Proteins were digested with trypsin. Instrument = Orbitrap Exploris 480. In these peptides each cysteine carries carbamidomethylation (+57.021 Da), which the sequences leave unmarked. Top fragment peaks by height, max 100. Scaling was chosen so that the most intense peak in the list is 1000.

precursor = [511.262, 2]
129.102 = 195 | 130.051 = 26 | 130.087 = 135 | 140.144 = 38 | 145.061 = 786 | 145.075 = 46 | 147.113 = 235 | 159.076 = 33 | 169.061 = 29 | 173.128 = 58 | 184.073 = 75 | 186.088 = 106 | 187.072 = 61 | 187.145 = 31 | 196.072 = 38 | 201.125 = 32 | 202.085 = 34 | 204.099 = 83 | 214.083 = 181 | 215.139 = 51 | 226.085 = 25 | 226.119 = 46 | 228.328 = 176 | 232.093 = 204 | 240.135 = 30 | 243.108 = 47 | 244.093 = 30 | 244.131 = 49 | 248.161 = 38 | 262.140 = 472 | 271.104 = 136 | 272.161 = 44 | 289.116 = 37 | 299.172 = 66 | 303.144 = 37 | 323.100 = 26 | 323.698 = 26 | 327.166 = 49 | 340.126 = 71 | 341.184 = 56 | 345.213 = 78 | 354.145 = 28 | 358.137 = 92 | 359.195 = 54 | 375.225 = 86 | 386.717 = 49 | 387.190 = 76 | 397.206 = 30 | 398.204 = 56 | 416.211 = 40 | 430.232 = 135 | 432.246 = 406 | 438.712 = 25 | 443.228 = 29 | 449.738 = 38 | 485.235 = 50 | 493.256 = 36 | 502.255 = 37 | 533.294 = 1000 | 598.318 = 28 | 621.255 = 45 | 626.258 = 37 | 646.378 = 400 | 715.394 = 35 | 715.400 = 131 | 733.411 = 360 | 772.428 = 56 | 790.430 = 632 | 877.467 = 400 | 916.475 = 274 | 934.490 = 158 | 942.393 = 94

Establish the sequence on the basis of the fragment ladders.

For the precursor at m/z 511.262 in charge state 2+, the neutral mass is 1020.509 Da.

Here is the y series, read from the C-terminus and starting from water plus a proton (19.018):
y1 147.113: +128.095 = K
y2 262.140: +115.027 = D
y3 375.225: +113.085 = L/I
y4 432.246: +57.021 = G
y5 533.294: +101.048 = T
y6 646.378: +113.084 = L/I
y7 733.411: +87.033 = S
y8 790.430: +57.019 = G
y9 877.467: +87.037 = S
y10 934.490: +57.023 = G
End of the y ladder to MH+: 87.03 = S

Here is the b series, read from the N-terminus and starting from a proton (1.007):
b2 145.061: +144.054 = perhaps G + S (order unknown)
b3 232.093: +87.032 = S
b4 289.116: +57.023 = G

The peptide SGSGSITGIDK is the match, with a theoretical mass of 1020.509 Da. The steps do not tell L from I, so the letters chosen there are not shown by the ladders.

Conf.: firm, 99%
Peaks accounted for: y(1) (147.113), y(2) (262.140), y(3) (375.225), y(4) (432.246), y(5) (533.294), y(6) (646.378), y(6)^2 (323.698), y(7) (733.411), y(8) (790.430), y(9) (877.467), y(10) (934.490), b(2) (145.061), b(3) (232.093), b(4) (289.116), y(1)-H2O (129.102), y(1)-NH3 (130.087), y(2)-H2O (244.131), y(7)-H2O (715.400), y(8)-H2O (772.428), y(8)-H2O^2 (386.717), y(9)-H2O^2 (430.232), y(10)-H2O (916.475), b(3)-H2O (214.083), b(4)-H2O (271.104), b(5)-H2O (358.137), a(3) (204.099), parent-H2O^2 (502.255), internal TG (159.076), internal SI-CO (173.128), internal IT-CO (187.145), internal SI (201.125), internal IT (215.139), internal ITG (272.161), internal GSIT (359.195), internal TGID (387.190)